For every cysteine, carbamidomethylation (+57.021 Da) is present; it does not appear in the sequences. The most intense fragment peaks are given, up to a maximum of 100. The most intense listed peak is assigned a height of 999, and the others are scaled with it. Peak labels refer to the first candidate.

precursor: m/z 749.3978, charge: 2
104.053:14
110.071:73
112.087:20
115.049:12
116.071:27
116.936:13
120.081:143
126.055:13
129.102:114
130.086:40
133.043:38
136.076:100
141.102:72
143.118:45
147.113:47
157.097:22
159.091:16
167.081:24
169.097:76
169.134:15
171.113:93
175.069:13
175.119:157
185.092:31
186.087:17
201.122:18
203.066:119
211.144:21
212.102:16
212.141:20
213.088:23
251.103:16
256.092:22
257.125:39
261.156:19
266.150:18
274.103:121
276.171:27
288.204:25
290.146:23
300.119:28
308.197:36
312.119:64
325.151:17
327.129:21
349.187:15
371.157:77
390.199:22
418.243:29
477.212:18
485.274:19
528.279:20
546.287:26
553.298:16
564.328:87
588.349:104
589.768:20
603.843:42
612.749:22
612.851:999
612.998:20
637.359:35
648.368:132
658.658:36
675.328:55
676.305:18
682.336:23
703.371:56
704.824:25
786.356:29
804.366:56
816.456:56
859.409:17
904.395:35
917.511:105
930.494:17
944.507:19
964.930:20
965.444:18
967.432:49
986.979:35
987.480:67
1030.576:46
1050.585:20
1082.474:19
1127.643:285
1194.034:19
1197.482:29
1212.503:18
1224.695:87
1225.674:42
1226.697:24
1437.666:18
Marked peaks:
- 175.119: y1+ +R
- 290.146: y2+ +D
- 418.243: y3+ +K
- 588.349: y5+ +GI
- 703.371: y6+ +D
- 816.456: y7+ +L
- 917.511: y8+ +T
- 1030.576: y9+ +L
- 1127.643: y10+ +P
- 564.328: y10++
- 1224.695: y11+ +P
- 612.851: y11++
- 648.368: y12++ +A
- 203.066: b2+ +SD
- 274.103: b3+ +A
- 371.157: b4+ +P
- 682.336: b7+ +PLT
- 603.843: y11-H2O++
- 256.092: b3-H2O+
- 175.069: a2+
- 141.102: int AP-CO
- 143.118: int GI-CO
- 169.097: int AP
- 171.113: int GI
- 211.144: int PL
- 266.150: int APP
- 308.197: int PPL
- 637.359: int PPLTLD
- 112.087: immonium R-NH3
Assignment: SDAPPLTLDGIKDR
Match confidence: 99%
Elemental formula: C64H108N18O23
Calculated monoisotopic mass: 1496.7835 Da
Mass error: -1.6 ppm
Share of listed intensity explained: 60%
Bonds covered: 11 of 13
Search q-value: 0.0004
Source protein: Acyl carrier protein, mitochondrial (Ndufab1, Q9CR21)
Position in protein: 69-82
Cleavage: one end was not made by the enzyme

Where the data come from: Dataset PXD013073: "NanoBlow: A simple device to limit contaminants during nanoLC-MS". The sample is from Mus musculus. Recorded for this sample: material: brain tryptic digest; dose: 100 ng peptide injected. Proteolysis was carried out with trypsin. Instrument used: Q Exactive. Fragmentation used: HCD.